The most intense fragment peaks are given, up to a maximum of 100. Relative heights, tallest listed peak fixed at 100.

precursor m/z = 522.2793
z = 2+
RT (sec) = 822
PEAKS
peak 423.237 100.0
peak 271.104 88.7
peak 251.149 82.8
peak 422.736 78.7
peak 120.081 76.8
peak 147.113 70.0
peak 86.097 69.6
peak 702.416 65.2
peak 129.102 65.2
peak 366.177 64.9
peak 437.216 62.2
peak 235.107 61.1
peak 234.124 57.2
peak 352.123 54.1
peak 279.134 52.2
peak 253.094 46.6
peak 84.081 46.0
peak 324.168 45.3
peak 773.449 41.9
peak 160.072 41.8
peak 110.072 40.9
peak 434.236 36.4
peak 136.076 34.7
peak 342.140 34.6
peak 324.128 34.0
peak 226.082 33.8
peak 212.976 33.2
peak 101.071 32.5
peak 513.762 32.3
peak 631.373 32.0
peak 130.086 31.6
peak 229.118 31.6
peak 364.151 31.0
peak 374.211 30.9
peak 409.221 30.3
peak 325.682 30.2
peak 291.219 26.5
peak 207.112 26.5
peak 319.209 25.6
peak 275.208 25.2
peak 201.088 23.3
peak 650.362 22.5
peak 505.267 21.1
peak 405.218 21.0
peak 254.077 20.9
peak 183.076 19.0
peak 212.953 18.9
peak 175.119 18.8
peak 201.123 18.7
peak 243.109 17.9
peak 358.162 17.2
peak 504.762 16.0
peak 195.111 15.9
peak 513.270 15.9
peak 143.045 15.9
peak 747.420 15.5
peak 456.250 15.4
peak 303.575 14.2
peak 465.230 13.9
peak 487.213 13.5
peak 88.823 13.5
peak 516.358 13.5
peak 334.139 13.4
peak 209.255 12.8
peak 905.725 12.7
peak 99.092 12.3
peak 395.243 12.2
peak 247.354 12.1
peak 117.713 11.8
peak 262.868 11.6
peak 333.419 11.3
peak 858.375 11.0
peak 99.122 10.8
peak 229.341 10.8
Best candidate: [Formyl]-NQAADQIKK (80%); or other (20%)
Matched peaks:
147.113	y1
275.208	y2
631.373	y5
702.416	y6
773.449	y7
143.045	b1
271.104	b2
342.140	b3
129.102	y1-H2O
130.086	y1-NH3
253.094	b2-H2O
254.077	b2-NH3
324.128	b3-H2O
243.109	a2
513.270	prec-H2O++
513.762	prec-NH3++
84.081	K-NH3 immonium
86.097	L/I immonium
101.071	Q immonium

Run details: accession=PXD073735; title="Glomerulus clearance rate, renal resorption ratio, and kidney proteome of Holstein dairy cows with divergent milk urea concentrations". Material from Bos taurus was analysed. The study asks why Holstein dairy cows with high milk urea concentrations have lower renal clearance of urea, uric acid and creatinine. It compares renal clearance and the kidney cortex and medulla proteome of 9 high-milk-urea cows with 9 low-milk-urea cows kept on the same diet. The sample: strain: German Holstein; material: kidney cortex and medulla; medium: total mixed ration, 15% crude protein. Proteolysis was carried out with trypsin. Analysis was carried out on Q Exactive HF.